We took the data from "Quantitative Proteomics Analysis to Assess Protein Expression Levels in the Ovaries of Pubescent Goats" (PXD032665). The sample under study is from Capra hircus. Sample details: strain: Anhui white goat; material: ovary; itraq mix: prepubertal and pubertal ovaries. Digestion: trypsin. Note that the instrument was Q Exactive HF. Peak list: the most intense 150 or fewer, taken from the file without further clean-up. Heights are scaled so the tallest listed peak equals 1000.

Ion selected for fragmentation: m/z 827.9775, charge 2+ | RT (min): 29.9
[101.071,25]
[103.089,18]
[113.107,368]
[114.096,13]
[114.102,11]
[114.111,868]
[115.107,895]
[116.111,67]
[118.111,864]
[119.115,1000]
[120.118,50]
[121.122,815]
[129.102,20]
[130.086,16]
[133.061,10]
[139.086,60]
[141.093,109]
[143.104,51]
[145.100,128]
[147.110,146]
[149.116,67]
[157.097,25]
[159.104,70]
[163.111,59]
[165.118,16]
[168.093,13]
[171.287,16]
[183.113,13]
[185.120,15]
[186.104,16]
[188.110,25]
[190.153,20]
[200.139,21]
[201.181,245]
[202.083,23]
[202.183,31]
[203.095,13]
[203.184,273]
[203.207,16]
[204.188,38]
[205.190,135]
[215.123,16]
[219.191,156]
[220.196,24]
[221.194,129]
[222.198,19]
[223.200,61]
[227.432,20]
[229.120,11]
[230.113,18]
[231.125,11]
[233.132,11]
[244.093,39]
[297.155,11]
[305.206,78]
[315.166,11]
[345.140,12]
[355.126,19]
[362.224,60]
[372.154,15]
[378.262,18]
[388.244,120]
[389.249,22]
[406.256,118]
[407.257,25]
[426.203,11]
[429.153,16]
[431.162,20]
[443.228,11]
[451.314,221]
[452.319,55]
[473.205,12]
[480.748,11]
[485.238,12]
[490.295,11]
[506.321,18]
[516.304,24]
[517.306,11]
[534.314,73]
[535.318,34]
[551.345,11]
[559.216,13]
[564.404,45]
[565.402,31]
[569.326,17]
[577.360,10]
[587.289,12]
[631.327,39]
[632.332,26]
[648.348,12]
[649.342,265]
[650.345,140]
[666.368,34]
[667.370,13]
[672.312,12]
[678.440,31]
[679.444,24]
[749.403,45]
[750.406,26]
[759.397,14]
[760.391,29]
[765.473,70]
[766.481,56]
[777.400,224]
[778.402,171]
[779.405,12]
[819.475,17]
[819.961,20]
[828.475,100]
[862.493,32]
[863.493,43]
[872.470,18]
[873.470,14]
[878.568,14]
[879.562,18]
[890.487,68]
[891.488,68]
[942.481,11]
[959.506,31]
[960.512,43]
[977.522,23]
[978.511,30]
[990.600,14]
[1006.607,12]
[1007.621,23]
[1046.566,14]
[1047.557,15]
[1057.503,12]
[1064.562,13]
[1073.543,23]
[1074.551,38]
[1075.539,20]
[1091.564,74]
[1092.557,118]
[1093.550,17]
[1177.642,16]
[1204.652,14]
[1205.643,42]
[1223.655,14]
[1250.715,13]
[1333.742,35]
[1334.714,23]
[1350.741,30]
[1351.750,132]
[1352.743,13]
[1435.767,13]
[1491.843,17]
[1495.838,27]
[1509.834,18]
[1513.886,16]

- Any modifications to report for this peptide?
  Yes, an iTRAQ 8-plex tag on the N-terminus and an iTRAQ 8-plex tag on K9.

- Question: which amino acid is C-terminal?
  Lysine (K).

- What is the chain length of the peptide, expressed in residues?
  9 residues long.

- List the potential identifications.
  [iTRAQ8plex]-TQDQISNIK[iTRAQ8plex] [99%]

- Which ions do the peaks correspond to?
  immonium Q = 101.07, reporter = 113.11, reporter = 114.10, reporter = 114.11, reporter = 115.11, reporter = 116.11, reporter = 118.11, reporter = 119.12, reporter = 120.12, reporter = 121.12, int ISN-H2O = 297.16, int ISN = 315.17, a1 = 378.26, b1 = 406.26, b1 13C = 407.26, y1 = 451.31, y1 13C = 452.32, a2 = 506.32, b2-H2O = 516.30, b2-H2O 13C = 517.31, b2 = 534.31, b2 13C = 535.32, y2 = 564.40, y2 13C = 565.40, b3-H2O = 631.33, b3-H2O 13C = 632.33, b3 = 649.34, b3 13C = 650.35, y3 = 678.44, y3 13C = 679.44, a4 = 749.40, a4 13C = 750.41, b4-H2O = 759.40, b4-NH3 = 760.39, y4 = 765.47, y4 13C = 766.48, b4 = 777.40, b4 13C = 778.40, b4 13C2 = 779.41, precursor-NH3 2+ = 819.48, a5 = 862.49, b5-H2O = 872.47, b5-H2O 13C = 873.47, y5 = 878.57, b5 = 890.49, b5 13C = 891.49, b6-H2O = 959.51, b6-NH3 = 960.51, b6 = 977.52, y6 = 1006.61, b7-H2O = 1073.54, b7-NH3 = 1074.55, b7 = 1091.56, b8 = 1204.65

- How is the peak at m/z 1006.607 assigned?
  At m/z 1006.607 the ion is y6, which denotes the last 6 residues (QISNIK), charge 1+.

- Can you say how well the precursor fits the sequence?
  Theoretical m/z 827.9828; mass error -6.4 ppm.

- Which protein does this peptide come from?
  LIM and SH3 domain protein 1 (A0A8C2S5D2), residues 113 to 121 (not unique: other genes encoding it, 2).

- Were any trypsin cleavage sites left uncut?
  It has none.